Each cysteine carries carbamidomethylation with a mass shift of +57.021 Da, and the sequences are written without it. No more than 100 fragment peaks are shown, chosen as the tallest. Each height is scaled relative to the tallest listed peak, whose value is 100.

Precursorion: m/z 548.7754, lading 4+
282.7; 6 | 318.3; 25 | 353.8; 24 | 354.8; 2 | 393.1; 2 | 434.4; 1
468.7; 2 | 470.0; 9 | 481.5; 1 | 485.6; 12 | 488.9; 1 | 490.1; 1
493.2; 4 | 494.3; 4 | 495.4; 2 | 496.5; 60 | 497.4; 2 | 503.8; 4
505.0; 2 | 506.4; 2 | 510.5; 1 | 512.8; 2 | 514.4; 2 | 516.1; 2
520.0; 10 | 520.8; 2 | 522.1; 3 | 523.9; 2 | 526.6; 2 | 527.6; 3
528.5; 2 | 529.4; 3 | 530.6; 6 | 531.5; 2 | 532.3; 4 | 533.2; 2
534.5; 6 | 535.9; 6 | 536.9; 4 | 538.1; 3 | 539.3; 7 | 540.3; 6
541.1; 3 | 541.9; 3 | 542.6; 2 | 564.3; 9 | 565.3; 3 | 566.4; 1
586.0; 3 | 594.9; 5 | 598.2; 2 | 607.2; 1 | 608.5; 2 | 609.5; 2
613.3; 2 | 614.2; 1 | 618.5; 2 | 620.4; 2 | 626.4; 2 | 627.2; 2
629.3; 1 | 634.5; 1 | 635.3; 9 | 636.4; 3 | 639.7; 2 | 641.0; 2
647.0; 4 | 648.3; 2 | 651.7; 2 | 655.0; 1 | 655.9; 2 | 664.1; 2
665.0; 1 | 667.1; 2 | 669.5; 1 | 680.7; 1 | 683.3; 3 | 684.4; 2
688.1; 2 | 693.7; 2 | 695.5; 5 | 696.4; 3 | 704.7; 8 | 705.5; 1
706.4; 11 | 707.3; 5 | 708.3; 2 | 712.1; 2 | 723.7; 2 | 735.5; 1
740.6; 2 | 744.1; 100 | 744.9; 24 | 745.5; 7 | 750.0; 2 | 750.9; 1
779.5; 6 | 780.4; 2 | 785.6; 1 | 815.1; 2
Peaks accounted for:
y17²⁺ 744.1
y17³⁺ 496.5
y18³⁺ +A 520.0
b6 493.2
b7 +A 564.3
b8 +A 635.3
b8²⁺ 318.3
b9 +A 706.4
b9²⁺ 353.8
b7 iso1 565.3
b8 iso1 636.4
b9 iso1 707.3
ID: HAAAAAAAAPGDGGGGAEVAGSATKR [high]
Chemical formula: C89H146N32O33 | Monoisotopic mass: 2191.0730 Da | Error: -0.2 ppm | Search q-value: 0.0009 | Taxon: Chlamydomonas reinhardtii

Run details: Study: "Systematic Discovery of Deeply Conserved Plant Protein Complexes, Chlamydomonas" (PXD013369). Sample from Chlamydomonas reinhardtii. Sample conditions: run type: fraction series; strain: UTEX 2337 (cell wall-less); material: whole cells; extract: nuclear extract (CelLytic PN kit); method: size exclusion fractionation (BioSep-SEC-s4000), Orbitrap Fusion; fraction: 27. Protease: trypsin. Low-resolution MS/MS; allow 0.5 m/z on fragment masses.